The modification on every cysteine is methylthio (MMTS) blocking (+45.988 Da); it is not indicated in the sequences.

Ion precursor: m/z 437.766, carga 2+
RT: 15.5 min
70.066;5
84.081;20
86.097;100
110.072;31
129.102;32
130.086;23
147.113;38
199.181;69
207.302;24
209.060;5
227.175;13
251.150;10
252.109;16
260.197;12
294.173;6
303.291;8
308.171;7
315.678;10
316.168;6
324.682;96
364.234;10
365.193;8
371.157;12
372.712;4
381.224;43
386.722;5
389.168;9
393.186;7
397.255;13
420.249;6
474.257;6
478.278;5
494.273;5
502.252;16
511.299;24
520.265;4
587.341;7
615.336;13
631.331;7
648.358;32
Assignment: LLHNHLK - very strong, 99%
Chemical formula: C40H67N13O9; Theoretical neutral mass: 873.5185 Da; Share of listed intensity explained: 87%; Bonds covered: 6 of 6; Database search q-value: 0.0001; Source protein: CLIP-associating protein 1 (Clasp1, Q80TV8); Protein positions: 1073-1079
Peak labels: immonium K-NH3 at 84.081, immonium L/I at 86.097, immonium H at 110.072, y1-H2O at 129.102, y1-NH3 at 130.086, y1 at 147.113, a2 at 199.181, b2 at 227.175, int(LH) at 251.150, int(HN) at 252.109, y2 at 260.197, b5 2+ at 308.171, y5-NH3 2+ at 316.168, y5 2+ at 324.682, b3 at 364.234, int(LHN) at 365.193, y6-NH3 2+ at 372.712, y6 2+ at 381.224, int(HNH) at 389.168, y3 at 397.255, b4 at 478.278, y4-NH3 at 494.273, int(LHNH) at 502.252, y4 at 511.299, a5 at 587.341, b5 at 615.336, y5-NH3 at 631.331, y5 at 648.358

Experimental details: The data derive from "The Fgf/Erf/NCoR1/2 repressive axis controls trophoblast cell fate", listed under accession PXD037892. The sample under study is from Mus musculus. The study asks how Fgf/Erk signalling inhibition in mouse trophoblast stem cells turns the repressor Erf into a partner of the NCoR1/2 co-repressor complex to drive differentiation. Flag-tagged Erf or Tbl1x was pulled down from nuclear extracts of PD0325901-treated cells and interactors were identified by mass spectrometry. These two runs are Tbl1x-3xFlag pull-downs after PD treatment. The sample: strain: TSGFP trophoblast stem cell line; material: trophoblast stem cells; genotype: Tbl1x-3xFlag overexpression; treatment: PD0325901; dose: 3 µM; extract: anti-FLAG co-immunoprecipitation of nuclear extract, on-bead digest; method: Q Exactive HF. The proteins underwent trypsin digestion. Which fragmentation method? HCD.